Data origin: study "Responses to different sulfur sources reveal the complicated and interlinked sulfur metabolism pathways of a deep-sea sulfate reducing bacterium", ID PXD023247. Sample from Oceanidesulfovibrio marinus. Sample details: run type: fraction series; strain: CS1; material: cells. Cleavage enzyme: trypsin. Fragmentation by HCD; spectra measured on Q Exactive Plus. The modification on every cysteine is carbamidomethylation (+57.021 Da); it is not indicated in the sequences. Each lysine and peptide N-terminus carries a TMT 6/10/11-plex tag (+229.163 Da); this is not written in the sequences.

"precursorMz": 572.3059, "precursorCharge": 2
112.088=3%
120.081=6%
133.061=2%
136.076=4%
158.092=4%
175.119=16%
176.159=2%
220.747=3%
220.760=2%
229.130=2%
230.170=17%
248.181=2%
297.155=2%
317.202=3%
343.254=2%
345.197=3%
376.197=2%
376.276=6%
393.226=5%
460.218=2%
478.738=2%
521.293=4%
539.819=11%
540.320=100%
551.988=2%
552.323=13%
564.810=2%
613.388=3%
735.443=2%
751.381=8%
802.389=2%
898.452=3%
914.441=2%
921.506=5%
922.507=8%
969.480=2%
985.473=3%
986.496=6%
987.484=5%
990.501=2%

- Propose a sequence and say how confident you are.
  YQTEFAR 0.99

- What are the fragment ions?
  whole tag 230.170, y1 175.119, b4 751.381, immonium F 120.081, y1-NH3 158.092, immonium Y 136.076, b2 521.293, b5 898.452, immonium R-NH3 112.088, y2-NH3 229.130, b6 969.480

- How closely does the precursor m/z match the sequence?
  The calculated value is m/z 572.3034, and the resulting error is +4.3 ppm.

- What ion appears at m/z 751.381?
  The signal at m/z 751.381 is annotated b4: the first 4 residues (YQTE), charge 1+.

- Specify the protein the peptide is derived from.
  S-adenosylmethionine:tRNA ribosyltransferase-isomerase (queA, A0A6P1ZJU4), residues 179 to 185.